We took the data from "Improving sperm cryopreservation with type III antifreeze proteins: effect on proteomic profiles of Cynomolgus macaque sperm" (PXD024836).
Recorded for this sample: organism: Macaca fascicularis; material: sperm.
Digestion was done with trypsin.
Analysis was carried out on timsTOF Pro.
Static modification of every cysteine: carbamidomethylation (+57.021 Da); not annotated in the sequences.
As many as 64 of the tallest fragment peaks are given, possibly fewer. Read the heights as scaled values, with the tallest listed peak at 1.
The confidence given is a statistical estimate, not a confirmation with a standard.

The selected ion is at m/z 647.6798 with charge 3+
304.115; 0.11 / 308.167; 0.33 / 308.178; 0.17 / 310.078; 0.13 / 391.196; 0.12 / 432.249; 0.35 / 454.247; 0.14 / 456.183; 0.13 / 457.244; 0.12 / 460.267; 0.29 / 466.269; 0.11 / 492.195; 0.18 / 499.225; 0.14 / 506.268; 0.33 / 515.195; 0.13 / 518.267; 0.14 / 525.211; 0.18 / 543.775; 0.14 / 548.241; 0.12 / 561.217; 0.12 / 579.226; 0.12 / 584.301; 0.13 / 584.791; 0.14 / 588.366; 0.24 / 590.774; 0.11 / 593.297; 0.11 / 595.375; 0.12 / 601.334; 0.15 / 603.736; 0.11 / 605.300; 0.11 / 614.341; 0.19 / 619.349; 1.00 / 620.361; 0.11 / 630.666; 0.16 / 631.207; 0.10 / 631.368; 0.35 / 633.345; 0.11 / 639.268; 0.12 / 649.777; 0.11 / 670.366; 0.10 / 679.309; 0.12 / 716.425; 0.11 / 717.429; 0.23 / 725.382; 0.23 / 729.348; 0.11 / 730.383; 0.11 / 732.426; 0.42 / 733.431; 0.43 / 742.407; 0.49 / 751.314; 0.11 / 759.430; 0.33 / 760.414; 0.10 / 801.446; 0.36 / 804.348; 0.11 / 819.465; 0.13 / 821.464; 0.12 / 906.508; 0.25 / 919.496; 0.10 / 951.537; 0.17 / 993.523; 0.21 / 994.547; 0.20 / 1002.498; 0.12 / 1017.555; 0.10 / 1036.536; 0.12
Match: GIHPTIISESFQK[+43.0058]ALEK - 85%
Theoretical neutral mass: 1940.0367 Da; Intensity explained: 44%
Peak identities:
308.167,b(3)
460.267,y(4)
506.268,b(5)
518.267,b(10)²⁺
601.334,b(6)-H2O
605.300,y(10)²⁺
614.341,y(5)-NH3
619.349,b(6)
631.368,y(5)
732.426,b(7)
742.407,y(6)-NH3
759.430,y(6)
760.414,y(13)-NH3²⁺
801.446,b(8)-H2O
819.465,b(8)
906.508,y(7)
993.523,y(8)
1017.555,b(10)-H2O